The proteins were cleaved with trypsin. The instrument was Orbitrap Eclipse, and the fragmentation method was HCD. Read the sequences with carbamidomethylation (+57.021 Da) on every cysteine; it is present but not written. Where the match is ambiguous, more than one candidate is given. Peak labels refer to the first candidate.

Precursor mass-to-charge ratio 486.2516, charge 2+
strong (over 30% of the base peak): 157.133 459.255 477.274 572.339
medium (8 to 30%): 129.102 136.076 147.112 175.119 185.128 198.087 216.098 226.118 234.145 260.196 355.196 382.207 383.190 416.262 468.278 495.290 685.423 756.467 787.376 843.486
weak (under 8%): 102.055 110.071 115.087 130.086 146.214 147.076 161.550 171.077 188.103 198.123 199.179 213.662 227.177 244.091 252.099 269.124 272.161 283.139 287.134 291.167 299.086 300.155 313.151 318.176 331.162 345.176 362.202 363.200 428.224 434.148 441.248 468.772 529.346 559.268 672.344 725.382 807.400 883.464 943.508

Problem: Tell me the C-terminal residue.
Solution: K = lysine.

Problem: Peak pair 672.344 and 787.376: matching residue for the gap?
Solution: The distance between the peaks is 115.032, which fits the residue mass of aspartate (D), 115.027.

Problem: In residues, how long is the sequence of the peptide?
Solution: The peptide has 9 residues.

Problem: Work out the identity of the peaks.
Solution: 147.112 is y1 +K; 291.167 is y3 +SG; 428.224 is y4 +H; 559.268 is y5 +M; 672.344 is y6 +L; 787.376 is y7 +D; 185.128 is b2 +AL; 300.155 is b3 +D; 129.102 is y1-H2O; 130.086 is y1-NH3; 157.133 is a2; 272.161 is a3; 110.071 is imm H

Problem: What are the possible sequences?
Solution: ALDLMHSGK (confidence 99%)
Likely interfering peptide: QSALLPQSK (2+), giving 216.098 is b2; 234.145 is y2; 287.134 is b3; 362.202 is y3; 459.255 is y4; 572.339 is y5; 685.423 is y6